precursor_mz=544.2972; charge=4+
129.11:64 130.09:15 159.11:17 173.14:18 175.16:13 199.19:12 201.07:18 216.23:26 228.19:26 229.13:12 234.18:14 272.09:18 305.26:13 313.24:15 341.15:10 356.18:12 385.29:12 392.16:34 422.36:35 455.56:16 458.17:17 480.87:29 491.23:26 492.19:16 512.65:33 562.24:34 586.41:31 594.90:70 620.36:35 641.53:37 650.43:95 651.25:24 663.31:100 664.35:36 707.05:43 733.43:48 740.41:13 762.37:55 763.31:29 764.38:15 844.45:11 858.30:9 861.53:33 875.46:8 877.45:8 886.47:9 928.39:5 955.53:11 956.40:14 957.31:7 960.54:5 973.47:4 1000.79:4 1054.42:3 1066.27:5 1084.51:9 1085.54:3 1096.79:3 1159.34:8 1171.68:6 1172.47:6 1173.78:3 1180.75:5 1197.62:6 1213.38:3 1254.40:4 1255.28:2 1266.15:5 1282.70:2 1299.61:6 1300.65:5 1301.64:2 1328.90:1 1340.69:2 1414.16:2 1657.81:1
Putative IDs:
- SKKPSSGPSVSEQIVTAVSASK, 99%
Modified residues: none
Chemical formula: C92H160N26O34
Error: +0.3 ppm
Matched intensity: 51%
Backbone bonds with an ion: 11 of 21
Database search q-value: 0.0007
Observed mass: 2173.160 Da
Annotated peaks: 234.18 is y(2); 305.26 is y(3); 392.16 is y(4); 491.23 is y(5); 562.24 is y(6); 663.31 is y(7); 762.37 is y(8); 875.46 is y(9); 385.29 is b(8)++; 955.53 is b(10); 1171.68 is b(12); 586.41 is b(12)++; 1299.61 is b(13); 650.43 is b(13)++; 707.05 is b(14)++; 594.90 is b(18)+++; 129.11 is y(1)-H2O; 512.65 is b(11)-H2O++; 664.35 is y(7) M+1; 763.31 is y(8) M+1

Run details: Sample source (organism): Xenopus laevis. Sample details: material: egg extract; extract: biotinylated H3.3 N-terminal tail peptide pull-down, streptavidin beads. The protein sample was treated with trypsin for digestion. The instrument was Orbitrap Fusion, and the fragmentation method was HCD. Expect fragment mass errors of up to 0.5 m/z.